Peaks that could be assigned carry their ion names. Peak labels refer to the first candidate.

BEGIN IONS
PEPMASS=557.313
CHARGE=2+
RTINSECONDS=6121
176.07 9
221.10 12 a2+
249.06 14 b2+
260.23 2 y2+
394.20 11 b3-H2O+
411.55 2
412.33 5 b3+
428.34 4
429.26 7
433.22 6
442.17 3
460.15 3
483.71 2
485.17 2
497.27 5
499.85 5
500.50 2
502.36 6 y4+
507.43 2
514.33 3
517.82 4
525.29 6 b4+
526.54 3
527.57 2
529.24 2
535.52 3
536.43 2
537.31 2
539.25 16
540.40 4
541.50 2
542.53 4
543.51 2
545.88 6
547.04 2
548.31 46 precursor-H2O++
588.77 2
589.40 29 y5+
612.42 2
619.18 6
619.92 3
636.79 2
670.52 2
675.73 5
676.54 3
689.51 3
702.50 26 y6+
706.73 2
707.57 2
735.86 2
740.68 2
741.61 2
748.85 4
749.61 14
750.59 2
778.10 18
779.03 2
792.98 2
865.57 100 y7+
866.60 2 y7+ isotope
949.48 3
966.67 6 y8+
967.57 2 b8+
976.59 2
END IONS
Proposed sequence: FTYLSEILK
Match probability: 99%
Not ruled out: none in contention
PTMs: none
Chemical formula: C54H84N10O15
Calculated mass: 1112.6118 Da
Explained intensity: 58%
Bond coverage: 7 of 8
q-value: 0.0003
Protein's organism: Bacillus subtilis
Measured neutral mass: 1112.611 Da

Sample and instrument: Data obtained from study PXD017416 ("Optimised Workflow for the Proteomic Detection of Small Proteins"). Sample from Bacillus subtilis subsp. subtilis str. 168. Sample conditions: strain: 168 trp+; material: cells; extract: Lys-C digest; method: LTQ Orbitrap Elite, CID. Acquired with CID fragmentation. Expect fragment mass errors of up to 0.5 m/z.